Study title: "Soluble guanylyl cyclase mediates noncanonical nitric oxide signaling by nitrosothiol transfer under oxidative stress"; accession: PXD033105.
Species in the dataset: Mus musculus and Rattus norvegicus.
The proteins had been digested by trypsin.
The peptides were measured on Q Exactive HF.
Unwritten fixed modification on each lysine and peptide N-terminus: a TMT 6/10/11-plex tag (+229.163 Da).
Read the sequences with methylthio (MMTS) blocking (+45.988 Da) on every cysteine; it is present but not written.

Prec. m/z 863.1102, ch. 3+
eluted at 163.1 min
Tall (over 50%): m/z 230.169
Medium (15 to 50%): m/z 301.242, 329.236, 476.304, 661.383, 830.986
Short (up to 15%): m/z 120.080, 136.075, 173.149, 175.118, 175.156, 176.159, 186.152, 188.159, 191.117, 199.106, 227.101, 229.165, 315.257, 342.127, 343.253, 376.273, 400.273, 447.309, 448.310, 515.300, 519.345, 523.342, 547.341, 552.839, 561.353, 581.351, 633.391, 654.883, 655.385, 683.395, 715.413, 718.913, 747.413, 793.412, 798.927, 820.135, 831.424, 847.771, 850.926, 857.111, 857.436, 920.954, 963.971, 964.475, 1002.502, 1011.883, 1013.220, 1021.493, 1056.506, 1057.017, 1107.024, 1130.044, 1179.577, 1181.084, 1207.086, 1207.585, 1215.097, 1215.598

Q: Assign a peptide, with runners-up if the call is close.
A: VFANPEDCAGFGKGENAK
Posterior probability: 99%
Also possible: none close

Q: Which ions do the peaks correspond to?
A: 376.27 y1, 447.31 y2, 561.35 y3, 747.41 y5, 552.84 y6^2, 581.35 y7^2, 654.88 y8^2, 683.40 y9^2, 718.91 y10^2, 793.41 y11^2, 850.93 y12^2, 963.97 y14^2, 1056.51 y16^2, 1130.04 y17^2, 329.24 b1, 476.30 b2, 547.34 b3, 661.38 b4, 1002.50 b7, 920.95 b13^2, 301.24 a1, 448.31 a2, 519.35 a3, 633.39 a4, 857.11 precursor-H2O^3, 857.44 precursor-NH3^3, 199.11 int(PE-CO), 227.10 int(PE), 342.13 int(PED), 120.08 immonium F, 230.17 cleaved tag, 655.39 y8^2 M+1, 964.48 y14^2 M+1, 1057.02 y16^2 M+1